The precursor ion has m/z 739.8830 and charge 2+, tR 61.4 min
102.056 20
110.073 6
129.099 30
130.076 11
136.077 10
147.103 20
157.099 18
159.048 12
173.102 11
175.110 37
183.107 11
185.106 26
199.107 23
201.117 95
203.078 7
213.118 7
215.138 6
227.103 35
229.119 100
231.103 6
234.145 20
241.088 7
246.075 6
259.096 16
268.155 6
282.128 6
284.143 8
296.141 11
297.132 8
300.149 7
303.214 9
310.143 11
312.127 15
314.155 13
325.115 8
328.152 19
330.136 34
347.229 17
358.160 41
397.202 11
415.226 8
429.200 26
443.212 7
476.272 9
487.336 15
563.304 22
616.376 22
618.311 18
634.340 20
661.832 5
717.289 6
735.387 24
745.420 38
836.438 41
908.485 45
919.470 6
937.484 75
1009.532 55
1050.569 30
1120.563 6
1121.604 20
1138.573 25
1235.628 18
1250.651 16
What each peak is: 229.119 = b2, 937.484 = y9, 358.160 = b3, 836.438 = y8, 1050.569 = y10, 429.200 = b4, 735.387 = y7, 563.304 = y5, 102.056 = imm. E, 234.145 = y2, 1121.604 = y11, 634.340 = y6, 347.229 = y3, 1250.651 = y12, 476.272 = y4, 443.212 = internal EEAL, 919.470 = y9-H2O
Ranking:
1. VEEALTTTASELSK	99%
Modifications: none
Bonds covered: 11 of 13
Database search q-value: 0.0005
Observed mass: 1477.751 Da
Order taken from the database: V1-E2, S13-K14

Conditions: The origin of the sample is Solanum tuberosum. Lyophilized tuber tissue solubilized in ammonium bicarbonate/SDS, acetone precipitated, Lys-C and trypsin digested; nanoACQUITY BEH C18 nano-LC (5-35% acetonitrile, 180 min) coupled to Q Exactive, data-dependent MS/MS. Sample conditions: material: tuber tissue. Proteins were subjected to digestion with trypsin. Spectra from Q Exactive.